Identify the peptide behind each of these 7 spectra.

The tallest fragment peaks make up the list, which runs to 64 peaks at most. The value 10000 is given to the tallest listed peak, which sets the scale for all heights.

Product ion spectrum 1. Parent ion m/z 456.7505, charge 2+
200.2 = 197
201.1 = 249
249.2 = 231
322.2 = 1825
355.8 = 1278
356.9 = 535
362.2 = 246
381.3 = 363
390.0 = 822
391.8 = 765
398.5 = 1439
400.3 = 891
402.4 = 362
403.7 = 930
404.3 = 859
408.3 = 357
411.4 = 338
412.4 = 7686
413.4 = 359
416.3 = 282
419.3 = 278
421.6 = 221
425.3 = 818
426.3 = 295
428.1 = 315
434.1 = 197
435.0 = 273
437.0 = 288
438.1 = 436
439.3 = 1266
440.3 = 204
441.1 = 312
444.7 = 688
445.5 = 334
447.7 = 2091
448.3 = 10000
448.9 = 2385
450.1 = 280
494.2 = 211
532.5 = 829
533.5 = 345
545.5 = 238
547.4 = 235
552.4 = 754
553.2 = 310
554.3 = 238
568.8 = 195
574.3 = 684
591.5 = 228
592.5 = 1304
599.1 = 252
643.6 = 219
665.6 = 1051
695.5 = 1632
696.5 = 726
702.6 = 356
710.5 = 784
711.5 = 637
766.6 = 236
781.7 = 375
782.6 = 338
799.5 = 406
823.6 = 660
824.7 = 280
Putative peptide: LPAHLYQA (prob. 95%)
PTMs: none; Calculated mass: 911.4865 Da
Peak labels:
200.2 = 197 = y2-H2O+
201.1 = 249 = unknown
249.2 = 231 = unknown
322.2 = 1825 = unknown
355.8 = 1278 = unknown
356.9 = 535 = unknown
362.2 = 246 = unknown
381.3 = 363 = y3+
390.0 = 822 = unknown
391.8 = 765 = unknown
398.5 = 1439 = unknown
400.3 = 891 = y7++
402.4 = 362 = unknown
403.7 = 930 = unknown
404.3 = 859 = unknown
408.3 = 357 = unknown
411.4 = 338 = unknown
412.4 = 7686 = b7++
413.4 = 359 = unknown
416.3 = 282 = unknown
419.3 = 278 = b4+
421.6 = 221 = unknown
425.3 = 818 = unknown
426.3 = 295 = unknown
428.1 = 315 = unknown
434.1 = 197 = unknown
435.0 = 273 = unknown
437.0 = 288 = unknown
438.1 = 436 = unknown
439.3 = 1266 = unknown
440.3 = 204 = unknown
441.1 = 312 = unknown
444.7 = 688 = unknown
445.5 = 334 = unknown
447.7 = 2091 = parent-H2O++
448.3 = 10000 = unknown
448.9 = 2385 = unknown
450.1 = 280 = unknown
494.2 = 211 = unknown
532.5 = 829 = b5+
533.5 = 345 = b5+ iso1
545.5 = 238 = unknown
547.4 = 235 = unknown
552.4 = 754 = unknown
553.2 = 310 = unknown
554.3 = 238 = unknown
568.8 = 195 = unknown
574.3 = 684 = unknown
591.5 = 228 = unknown
592.5 = 1304 = unknown
599.1 = 252 = unknown
643.6 = 219 = unknown
665.6 = 1051 = unknown
695.5 = 1632 = b6+
696.5 = 726 = b6+ iso1
702.6 = 356 = y6+
710.5 = 784 = unknown
711.5 = 637 = unknown
766.6 = 236 = unknown
781.7 = 375 = unknown
782.6 = 338 = unknown
799.5 = 406 = y7+
823.6 = 660 = b7+
824.7 = 280 = b7+ iso1

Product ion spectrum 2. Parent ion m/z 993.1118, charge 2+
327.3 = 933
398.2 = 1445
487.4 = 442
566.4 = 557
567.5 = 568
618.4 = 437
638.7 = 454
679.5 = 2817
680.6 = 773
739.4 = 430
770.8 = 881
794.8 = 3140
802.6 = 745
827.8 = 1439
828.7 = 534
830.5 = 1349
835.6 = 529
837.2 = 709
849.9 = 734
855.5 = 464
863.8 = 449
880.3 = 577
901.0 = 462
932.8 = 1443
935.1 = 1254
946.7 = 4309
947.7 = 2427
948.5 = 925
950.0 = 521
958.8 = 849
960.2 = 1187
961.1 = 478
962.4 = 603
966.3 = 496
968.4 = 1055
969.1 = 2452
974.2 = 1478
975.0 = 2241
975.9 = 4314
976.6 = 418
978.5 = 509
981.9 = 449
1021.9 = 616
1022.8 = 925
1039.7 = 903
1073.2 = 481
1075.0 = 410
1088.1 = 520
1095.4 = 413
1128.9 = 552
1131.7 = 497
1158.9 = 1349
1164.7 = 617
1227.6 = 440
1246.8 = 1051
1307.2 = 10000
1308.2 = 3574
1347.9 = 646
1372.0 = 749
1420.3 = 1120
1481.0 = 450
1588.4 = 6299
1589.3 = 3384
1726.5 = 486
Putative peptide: (+42.01)-AAAAAPAIPVLVAGGVAALVLK (prob. 90%)
PTMs: acetylation on the N-terminus; Calculated mass: 1984.2085 Da
Peak labels:
327.3 = 933 = b4+
398.2 = 1445 = b5+
487.4 = 442 = unknown
566.4 = 557 = b7+
567.5 = 568 = unknown
618.4 = 437 = unknown
638.7 = 454 = unknown
679.5 = 2817 = b8+
680.6 = 773 = b8+ iso1
739.4 = 430 = unknown
770.8 = 881 = y8+
794.8 = 3140 = y17++
802.6 = 745 = unknown
827.8 = 1439 = y9+
828.7 = 534 = y9+ iso1
830.5 = 1349 = y18++
835.6 = 529 = unknown
837.2 = 709 = unknown
849.9 = 734 = unknown
855.5 = 464 = unknown
863.8 = 449 = unknown
880.3 = 577 = unknown
901.0 = 462 = unknown
932.8 = 1443 = unknown
935.1 = 1254 = unknown
946.7 = 4309 = unknown
947.7 = 2427 = unknown
948.5 = 925 = unknown
950.0 = 521 = unknown
958.8 = 849 = unknown
960.2 = 1187 = unknown
961.1 = 478 = unknown
962.4 = 603 = unknown
966.3 = 496 = unknown
968.4 = 1055 = unknown
969.1 = 2452 = unknown
974.2 = 1478 = unknown
975.0 = 2241 = unknown
975.9 = 4314 = unknown
976.6 = 418 = unknown
978.5 = 509 = unknown
981.9 = 449 = unknown
1021.9 = 616 = unknown
1022.8 = 925 = unknown
1039.7 = 903 = unknown
1073.2 = 481 = unknown
1075.0 = 410 = unknown
1088.1 = 520 = b12+
1095.4 = 413 = unknown
1128.9 = 552 = unknown
1131.7 = 497 = unknown
1158.9 = 1349 = b13+
1164.7 = 617 = unknown
1227.6 = 440 = unknown
1246.8 = 1051 = unknown
1307.2 = 10000 = y14+
1308.2 = 3574 = y14+ iso1
1347.9 = 646 = unknown
1372.0 = 749 = b16+
1420.3 = 1120 = y15+
1481.0 = 450 = unknown
1588.4 = 6299 = y17+
1589.3 = 3384 = y17+ iso1
1726.5 = 486 = unknown

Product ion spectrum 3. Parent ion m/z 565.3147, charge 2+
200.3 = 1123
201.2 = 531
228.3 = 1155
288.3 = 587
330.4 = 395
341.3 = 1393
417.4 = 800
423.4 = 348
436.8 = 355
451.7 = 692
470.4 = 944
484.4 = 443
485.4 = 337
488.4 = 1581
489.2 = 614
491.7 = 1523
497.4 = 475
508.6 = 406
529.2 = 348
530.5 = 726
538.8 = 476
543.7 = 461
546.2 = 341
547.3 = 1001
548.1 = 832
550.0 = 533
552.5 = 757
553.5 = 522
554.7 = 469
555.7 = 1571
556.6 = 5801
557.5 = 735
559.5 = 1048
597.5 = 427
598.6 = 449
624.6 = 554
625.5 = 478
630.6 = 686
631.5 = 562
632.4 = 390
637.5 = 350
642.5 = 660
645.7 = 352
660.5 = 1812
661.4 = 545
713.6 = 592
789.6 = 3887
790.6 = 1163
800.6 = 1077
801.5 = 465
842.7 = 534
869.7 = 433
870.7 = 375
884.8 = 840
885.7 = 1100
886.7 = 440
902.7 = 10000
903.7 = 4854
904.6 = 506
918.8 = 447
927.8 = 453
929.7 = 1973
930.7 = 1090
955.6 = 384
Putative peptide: NILETAAELR (prob. 99%)
PTMs: none; Calculated mass: 1128.6139 Da
Peak labels:
200.3 = 1123 = a2+
201.2 = 531 = unknown
228.3 = 1155 = b2+
288.3 = 587 = y2+
330.4 = 395 = unknown
341.3 = 1393 = b3+
417.4 = 800 = y3+
423.4 = 348 = unknown
436.8 = 355 = unknown
451.7 = 692 = unknown
470.4 = 944 = b4+
484.4 = 443 = unknown
485.4 = 337 = unknown
488.4 = 1581 = y4+
489.2 = 614 = y4+ iso1
491.7 = 1523 = unknown
497.4 = 475 = unknown
508.6 = 406 = unknown
529.2 = 348 = unknown
530.5 = 726 = unknown
538.8 = 476 = unknown
543.7 = 461 = unknown
546.2 = 341 = unknown
547.3 = 1001 = unknown
548.1 = 832 = unknown
550.0 = 533 = unknown
552.5 = 757 = unknown
553.5 = 522 = unknown
554.7 = 469 = unknown
555.7 = 1571 = unknown
556.6 = 5801 = parent-H2O++
557.5 = 735 = unknown
559.5 = 1048 = y5+
597.5 = 427 = unknown
598.6 = 449 = unknown
624.6 = 554 = b6-H2O+
625.5 = 478 = unknown
630.6 = 686 = unknown
631.5 = 562 = unknown
632.4 = 390 = unknown
637.5 = 350 = unknown
642.5 = 660 = unknown
645.7 = 352 = unknown
660.5 = 1812 = y6+
661.4 = 545 = y6+ iso1
713.6 = 592 = b7+
789.6 = 3887 = y7+
790.6 = 1163 = y7+ iso1
800.6 = 1077 = unknown
801.5 = 465 = unknown
842.7 = 534 = b8+
869.7 = 433 = unknown
870.7 = 375 = unknown
884.8 = 840 = unknown
885.7 = 1100 = y8-NH3+
886.7 = 440 = y8-NH3+ iso1
902.7 = 10000 = y8+
903.7 = 4854 = y8+ iso1
904.6 = 506 = unknown
918.8 = 447 = unknown
927.8 = 453 = unknown
929.7 = 1973 = unknown
930.7 = 1090 = unknown
955.6 = 384 = b9+

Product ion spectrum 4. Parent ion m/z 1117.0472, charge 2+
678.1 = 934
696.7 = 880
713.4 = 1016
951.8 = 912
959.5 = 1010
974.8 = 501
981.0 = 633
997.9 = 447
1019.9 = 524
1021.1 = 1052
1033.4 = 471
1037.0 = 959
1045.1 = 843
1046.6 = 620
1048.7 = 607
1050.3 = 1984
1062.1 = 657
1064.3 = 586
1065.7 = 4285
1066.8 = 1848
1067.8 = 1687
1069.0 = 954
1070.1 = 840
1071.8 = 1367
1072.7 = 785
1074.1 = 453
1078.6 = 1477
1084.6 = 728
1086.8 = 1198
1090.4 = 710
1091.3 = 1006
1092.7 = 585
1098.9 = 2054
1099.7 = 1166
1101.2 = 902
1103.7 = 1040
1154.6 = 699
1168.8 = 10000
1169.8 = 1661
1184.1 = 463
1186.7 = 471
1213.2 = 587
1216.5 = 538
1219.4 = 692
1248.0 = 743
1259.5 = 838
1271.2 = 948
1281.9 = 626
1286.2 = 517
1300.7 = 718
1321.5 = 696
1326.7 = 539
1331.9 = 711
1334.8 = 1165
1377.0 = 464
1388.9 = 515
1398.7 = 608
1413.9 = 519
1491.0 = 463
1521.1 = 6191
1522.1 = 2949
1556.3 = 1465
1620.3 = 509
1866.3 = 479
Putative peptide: GGDNGAAAVPAAIPPEDLQNEAR (prob. 90%)
PTMs: none; Calculated mass: 2232.0771 Da
Peak labels:
678.1 = 934 = unknown
696.7 = 880 = b9-NH3+
713.4 = 1016 = b9+
951.8 = 912 = unknown
959.5 = 1010 = unknown
974.8 = 501 = y8+
981.0 = 633 = unknown
997.9 = 447 = unknown
1019.9 = 524 = unknown
1021.1 = 1052 = unknown
1033.4 = 471 = unknown
1037.0 = 959 = unknown
1045.1 = 843 = unknown
1046.6 = 620 = unknown
1048.7 = 607 = b13-NH3+
1050.3 = 1984 = unknown
1062.1 = 657 = unknown
1064.3 = 586 = unknown
1065.7 = 4285 = b13+
1066.8 = 1848 = b13+ iso1
1067.8 = 1687 = unknown
1069.0 = 954 = unknown
1070.1 = 840 = unknown
1071.8 = 1367 = y9+
1072.7 = 785 = y9+ iso1
1074.1 = 453 = unknown
1078.6 = 1477 = unknown
1084.6 = 728 = unknown
1086.8 = 1198 = unknown
1090.4 = 710 = unknown
1091.3 = 1006 = unknown
1092.7 = 585 = unknown
1098.9 = 2054 = unknown
1099.7 = 1166 = unknown
1101.2 = 902 = unknown
1103.7 = 1040 = unknown
1154.6 = 699 = unknown
1168.8 = 10000 = y10+
1169.8 = 1661 = y10+ iso1
1184.1 = 463 = unknown
1186.7 = 471 = unknown
1213.2 = 587 = unknown
1216.5 = 538 = unknown
1219.4 = 692 = unknown
1248.0 = 743 = unknown
1259.5 = 838 = unknown
1271.2 = 948 = unknown
1281.9 = 626 = y11+
1286.2 = 517 = unknown
1300.7 = 718 = unknown
1321.5 = 696 = unknown
1326.7 = 539 = unknown
1331.9 = 711 = unknown
1334.8 = 1165 = y12-H2O+
1377.0 = 464 = unknown
1388.9 = 515 = b16+
1398.7 = 608 = unknown
1413.9 = 519 = unknown
1491.0 = 463 = unknown
1521.1 = 6191 = y14+
1522.1 = 2949 = y14+ iso1
1556.3 = 1465 = unknown
1620.3 = 509 = unknown
1866.3 = 479 = unknown

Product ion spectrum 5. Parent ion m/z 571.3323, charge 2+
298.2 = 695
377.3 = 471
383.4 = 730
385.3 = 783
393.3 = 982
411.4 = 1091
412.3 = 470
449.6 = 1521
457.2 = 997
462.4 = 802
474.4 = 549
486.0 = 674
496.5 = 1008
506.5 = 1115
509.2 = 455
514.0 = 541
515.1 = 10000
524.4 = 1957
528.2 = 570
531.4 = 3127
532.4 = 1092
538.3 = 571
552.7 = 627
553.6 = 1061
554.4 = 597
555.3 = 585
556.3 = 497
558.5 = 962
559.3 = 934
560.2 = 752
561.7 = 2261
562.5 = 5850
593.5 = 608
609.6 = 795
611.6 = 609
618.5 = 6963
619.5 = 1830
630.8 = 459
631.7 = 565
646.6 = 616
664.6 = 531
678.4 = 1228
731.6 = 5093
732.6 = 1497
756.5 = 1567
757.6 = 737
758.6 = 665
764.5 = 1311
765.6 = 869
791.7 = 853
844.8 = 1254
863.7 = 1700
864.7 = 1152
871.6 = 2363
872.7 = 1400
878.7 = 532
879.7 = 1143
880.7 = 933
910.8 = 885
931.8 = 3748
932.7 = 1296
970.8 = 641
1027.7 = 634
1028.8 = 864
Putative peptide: LPSLLSGLEGR (prob. 99%)
PTMs: none; Calculated mass: 1140.6503 Da
Peak labels:
298.2 = 695 = b3+
377.3 = 471 = unknown
383.4 = 730 = a4+
385.3 = 783 = unknown
393.3 = 982 = unknown
411.4 = 1091 = b4+
412.3 = 470 = unknown
449.6 = 1521 = unknown
457.2 = 997 = unknown
462.4 = 802 = unknown
474.4 = 549 = y4+
486.0 = 674 = unknown
496.5 = 1008 = unknown
506.5 = 1115 = b5-H2O+
509.2 = 455 = unknown
514.0 = 541 = unknown
515.1 = 10000 = y10++
524.4 = 1957 = b5+
528.2 = 570 = unknown
531.4 = 3127 = y5+
532.4 = 1092 = y5+ iso1
538.3 = 571 = unknown
552.7 = 627 = unknown
553.6 = 1061 = unknown
554.4 = 597 = unknown
555.3 = 585 = unknown
556.3 = 497 = unknown
558.5 = 962 = unknown
559.3 = 934 = unknown
560.2 = 752 = unknown
561.7 = 2261 = unknown
562.5 = 5850 = parent-H2O++
593.5 = 608 = b6-H2O+
609.6 = 795 = unknown
611.6 = 609 = b6+
618.5 = 6963 = y6+
619.5 = 1830 = y6+ iso1
630.8 = 459 = unknown
631.7 = 565 = unknown
646.6 = 616 = unknown
664.6 = 531 = unknown
678.4 = 1228 = unknown
731.6 = 5093 = y7+
732.6 = 1497 = y7+ iso1
756.5 = 1567 = unknown
757.6 = 737 = unknown
758.6 = 665 = unknown
764.5 = 1311 = unknown
765.6 = 869 = unknown
791.7 = 853 = unknown
844.8 = 1254 = y8+
863.7 = 1700 = unknown
864.7 = 1152 = unknown
871.6 = 2363 = unknown
872.7 = 1400 = unknown
878.7 = 532 = unknown
879.7 = 1143 = unknown
880.7 = 933 = unknown
910.8 = 885 = b9+
931.8 = 3748 = y9+
932.7 = 1296 = y9+ iso1
970.8 = 641 = unknown
1027.7 = 634 = unknown
1028.8 = 864 = y10+

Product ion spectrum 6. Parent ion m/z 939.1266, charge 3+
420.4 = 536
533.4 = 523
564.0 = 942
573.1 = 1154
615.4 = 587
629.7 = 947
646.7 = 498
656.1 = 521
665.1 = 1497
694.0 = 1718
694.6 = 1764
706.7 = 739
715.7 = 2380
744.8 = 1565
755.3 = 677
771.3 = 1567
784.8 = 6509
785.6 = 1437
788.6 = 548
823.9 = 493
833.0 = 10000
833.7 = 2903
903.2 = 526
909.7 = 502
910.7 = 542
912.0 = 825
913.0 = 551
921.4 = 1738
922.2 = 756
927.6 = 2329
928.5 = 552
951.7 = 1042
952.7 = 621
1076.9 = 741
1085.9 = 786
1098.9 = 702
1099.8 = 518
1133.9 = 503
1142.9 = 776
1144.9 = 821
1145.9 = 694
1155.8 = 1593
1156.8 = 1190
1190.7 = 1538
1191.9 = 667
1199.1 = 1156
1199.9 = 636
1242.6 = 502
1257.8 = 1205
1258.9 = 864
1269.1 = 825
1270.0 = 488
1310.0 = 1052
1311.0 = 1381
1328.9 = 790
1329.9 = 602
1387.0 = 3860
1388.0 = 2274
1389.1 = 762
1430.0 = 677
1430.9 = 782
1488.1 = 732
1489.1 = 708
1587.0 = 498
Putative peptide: M(+15.99)EGHTDWVTAIATPVDNSDIILSASR (prob. 90%)
PTMs: oxidation on M1; Calculated mass: 2814.3494 Da
Peak labels:
420.4 = 536 = y4+
533.4 = 523 = y5+
564.0 = 942 = unknown
573.1 = 1154 = b10++
615.4 = 587 = unknown
629.7 = 947 = b11++
646.7 = 498 = y6+
656.1 = 521 = unknown
665.1 = 1497 = b12++
694.0 = 1718 = y13++
694.6 = 1764 = unknown
706.7 = 739 = unknown
715.7 = 2380 = b13++
744.8 = 1565 = y14++
755.3 = 677 = unknown
771.3 = 1567 = y15-H2O++
784.8 = 6509 = unknown
785.6 = 1437 = unknown
788.6 = 548 = unknown
823.9 = 493 = unknown
833.0 = 10000 = unknown
833.7 = 2903 = unknown
903.2 = 526 = unknown
909.7 = 502 = unknown
910.7 = 542 = unknown
912.0 = 825 = unknown
913.0 = 551 = unknown
921.4 = 1738 = unknown
922.2 = 756 = unknown
927.6 = 2329 = unknown
928.5 = 552 = unknown
951.7 = 1042 = unknown
952.7 = 621 = unknown
1076.9 = 741 = unknown
1085.9 = 786 = b20++
1098.9 = 702 = unknown
1099.8 = 518 = unknown
1133.9 = 503 = unknown
1142.9 = 776 = unknown
1144.9 = 821 = b10+
1145.9 = 694 = b10+ iso1
1155.8 = 1593 = unknown
1156.8 = 1190 = unknown
1190.7 = 1538 = y11+
1191.9 = 667 = unknown
1199.1 = 1156 = unknown
1199.9 = 636 = unknown
1242.6 = 502 = unknown
1257.8 = 1205 = b11+
1258.9 = 864 = b11+ iso1
1269.1 = 825 = unknown
1270.0 = 488 = unknown
1310.0 = 1052 = unknown
1311.0 = 1381 = unknown
1328.9 = 790 = b12+
1329.9 = 602 = b12+ iso1
1387.0 = 3860 = y13+
1388.0 = 2274 = y13+ iso1
1389.1 = 762 = unknown
1430.0 = 677 = b13+
1430.9 = 782 = unknown
1488.1 = 732 = y14+
1489.1 = 708 = y14+ iso1
1587.0 = 498 = unknown

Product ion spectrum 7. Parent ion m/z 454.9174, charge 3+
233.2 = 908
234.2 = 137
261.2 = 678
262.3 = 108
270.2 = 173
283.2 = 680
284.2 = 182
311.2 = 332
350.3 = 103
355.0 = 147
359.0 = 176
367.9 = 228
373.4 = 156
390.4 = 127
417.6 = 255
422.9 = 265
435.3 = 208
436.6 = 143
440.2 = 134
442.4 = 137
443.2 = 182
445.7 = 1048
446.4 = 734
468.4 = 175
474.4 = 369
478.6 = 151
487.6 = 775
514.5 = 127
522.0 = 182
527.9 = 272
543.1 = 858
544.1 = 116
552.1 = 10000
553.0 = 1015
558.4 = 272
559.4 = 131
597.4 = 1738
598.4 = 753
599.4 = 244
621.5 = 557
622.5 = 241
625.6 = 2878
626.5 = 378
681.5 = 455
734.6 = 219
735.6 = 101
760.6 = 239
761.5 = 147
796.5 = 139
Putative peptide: LFEEQSAAALKR (prob. 99%)
PTMs: none; Calculated mass: 1361.7303 Da
Peak labels:
233.2 = 908 = a2+
234.2 = 137 = unknown
261.2 = 678 = b2+
262.3 = 108 = unknown
270.2 = 173 = unknown
283.2 = 680 = unknown
284.2 = 182 = unknown
311.2 = 332 = unknown
350.3 = 103 = unknown
355.0 = 147 = unknown
359.0 = 176 = unknown
367.9 = 228 = b6++
373.4 = 156 = unknown
390.4 = 127 = unknown
417.6 = 255 = unknown
422.9 = 265 = y8++
435.3 = 208 = unknown
436.6 = 143 = unknown
440.2 = 134 = unknown
442.4 = 137 = unknown
443.2 = 182 = unknown
445.7 = 1048 = unknown
446.4 = 734 = unknown
468.4 = 175 = unknown
474.4 = 369 = b9++
478.6 = 151 = unknown
487.6 = 775 = unknown
514.5 = 127 = unknown
522.0 = 182 = unknown
527.9 = 272 = unknown
543.1 = 858 = y10-H2O++
544.1 = 116 = unknown
552.1 = 10000 = y10++
553.0 = 1015 = unknown
558.4 = 272 = y5+
559.4 = 131 = y5+ iso1
597.4 = 1738 = unknown
598.4 = 753 = unknown
599.4 = 244 = unknown
621.5 = 557 = unknown
622.5 = 241 = unknown
625.6 = 2878 = y11++
626.5 = 378 = unknown
681.5 = 455 = unknown
734.6 = 219 = unknown
735.6 = 101 = unknown
760.6 = 239 = unknown
761.5 = 147 = unknown
796.5 = 139 = unknown

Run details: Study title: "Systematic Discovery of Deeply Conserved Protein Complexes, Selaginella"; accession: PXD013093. Taxonomy: Selaginella moellendorffii. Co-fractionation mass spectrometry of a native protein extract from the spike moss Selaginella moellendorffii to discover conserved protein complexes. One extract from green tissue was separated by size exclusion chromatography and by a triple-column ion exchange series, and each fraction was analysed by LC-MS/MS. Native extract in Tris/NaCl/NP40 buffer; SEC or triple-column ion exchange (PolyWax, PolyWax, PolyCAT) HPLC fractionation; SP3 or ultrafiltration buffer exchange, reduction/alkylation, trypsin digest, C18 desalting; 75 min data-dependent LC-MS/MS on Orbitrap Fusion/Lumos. enzyme=trypsin. The measurements were made on Orbitrap Fusion Lumos. The fragment scans are low resolution (about ±0.5 m/z).